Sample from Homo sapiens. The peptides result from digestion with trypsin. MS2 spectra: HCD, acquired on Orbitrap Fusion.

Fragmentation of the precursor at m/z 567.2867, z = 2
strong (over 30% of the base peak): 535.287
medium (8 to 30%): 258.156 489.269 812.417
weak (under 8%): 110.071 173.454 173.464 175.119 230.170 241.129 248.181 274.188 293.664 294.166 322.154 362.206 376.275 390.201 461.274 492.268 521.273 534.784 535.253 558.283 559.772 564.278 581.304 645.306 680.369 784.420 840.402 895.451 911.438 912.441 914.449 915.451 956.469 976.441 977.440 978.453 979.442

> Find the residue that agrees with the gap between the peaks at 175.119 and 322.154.
The match is methionine (M) with oxidation: gap 147.035, residue mass 147.035.

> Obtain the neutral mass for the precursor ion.
1132.559 Da; that is (m/z − 1.00728) times 2.

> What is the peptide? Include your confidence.
1. (tmt)-C(cam)VPPEM(ox)R | firm

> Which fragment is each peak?
535.287 precursor-CH4SO^2, 489.269 b2, 258.156 y2-CH4SO, 812.417 b5, 390.201 b1, 230.170 intact tag, 175.119 y1, 461.274 a2, 581.304 y5-CH4SO, 322.154 y2, 784.420 a5, 645.306 y5, 680.369 y6-CH4SO, 895.451 b6-CH4SO, 362.206 a1, 558.283 precursor-H2O^2

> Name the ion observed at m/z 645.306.
The ion observed at m/z 645.306 is y5. It represents the last 5 residues (PPEMR), charge 1+.

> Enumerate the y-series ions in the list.
y1, y2 and y5.

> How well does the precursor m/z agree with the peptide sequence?
The deviation from the calculated m/z of 567.2859 is +1.5 ppm.

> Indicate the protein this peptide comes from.
Sperm equatorial segment protein 1 (SPESP1, Q6UW49), residues 318 to 324.